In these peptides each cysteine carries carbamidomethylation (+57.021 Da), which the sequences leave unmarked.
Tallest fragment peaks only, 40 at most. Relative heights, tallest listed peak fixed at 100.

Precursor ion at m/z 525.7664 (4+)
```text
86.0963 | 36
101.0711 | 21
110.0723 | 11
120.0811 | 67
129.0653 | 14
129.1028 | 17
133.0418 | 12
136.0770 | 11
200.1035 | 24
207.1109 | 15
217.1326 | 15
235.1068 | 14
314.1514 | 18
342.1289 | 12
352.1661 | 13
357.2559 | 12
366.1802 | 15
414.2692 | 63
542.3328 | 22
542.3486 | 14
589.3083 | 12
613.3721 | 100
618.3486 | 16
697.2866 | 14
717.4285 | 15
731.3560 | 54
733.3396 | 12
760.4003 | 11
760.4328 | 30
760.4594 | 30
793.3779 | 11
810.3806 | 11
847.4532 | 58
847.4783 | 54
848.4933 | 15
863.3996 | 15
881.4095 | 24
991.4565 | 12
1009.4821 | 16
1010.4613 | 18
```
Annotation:
  357.26 y3 +PLK
  414.27 y4 +G
  542.33 y5 +Q
  613.37 y6 +A
  760.43 y7 +F
  847.48 y8 +S
  129.07 b2 +GA
  200.10 b3 +A
  793.38 b8
  129.10 y1-H2O
  991.46 b10-H2O
  863.40 b17-H2O^2+
  101.07 a2
  235.11 int FS
  366.18 int VHE
  86.10 imm L/I
  110.07 imm H
  120.08 imm F
Shortlist: {"GAALDVHESEPFSFAQGPLK": "high"}
Modifications: none
Elemental formula: C95H142N24O30
Calculated mass: 2099.0324 Da
Bonds covered: 9 of 19
Observed mass: 2099.036 Da

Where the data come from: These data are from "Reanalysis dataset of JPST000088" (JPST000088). Sample: Homo sapiens. Proteolytic enzyme: trypsin. The mass spectrometer was TripleTOF 5600.